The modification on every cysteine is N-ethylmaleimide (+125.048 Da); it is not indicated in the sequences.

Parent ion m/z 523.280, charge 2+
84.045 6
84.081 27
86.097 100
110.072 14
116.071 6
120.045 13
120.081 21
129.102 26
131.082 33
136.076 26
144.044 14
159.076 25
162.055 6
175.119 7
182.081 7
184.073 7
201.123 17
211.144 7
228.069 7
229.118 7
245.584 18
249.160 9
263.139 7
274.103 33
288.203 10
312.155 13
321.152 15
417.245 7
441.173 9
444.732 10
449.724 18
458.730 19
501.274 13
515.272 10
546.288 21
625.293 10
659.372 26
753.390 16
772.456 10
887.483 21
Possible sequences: {"SADLLEELR": "very strong, 99%"}
Calculated monoisotopic mass: 1044.5451 Da
Bond coverage: 7 of 8
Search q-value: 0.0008
From protein: Rootletin-like coiled-coil domain-containing protein (lfi-1, A0A5E4LWV7)
Residues: 496-504
Species: Caenorhabditis elegans
Neutral mass: 1044.545 Da
Cleavage: one end was not made by the enzyme
Peak identities: imm L/I (86.097), a2 (131.082), b3 (274.103), y5 (659.372), b2 (159.076), y7 (887.483), y4 (546.288), int. DL-CO (201.123), y6 (772.456), y2 (288.203), y1 (175.119), y3 (417.245), int. DL (229.118), imm E-H2O (84.045)

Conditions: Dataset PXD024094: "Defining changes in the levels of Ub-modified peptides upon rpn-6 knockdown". Sample from Caenorhabditis elegans. Conditions of this sample: material: whole worms; genotype: wild type; time: day 5 of adulthood; extract: diGly (K-ε-GG) peptide enrichment; treatment: vector RNAi (control). The peptides come from proteins digested with trypsin. Mass spectrometer: Q Exactive HF. Fragmentation method: HCD.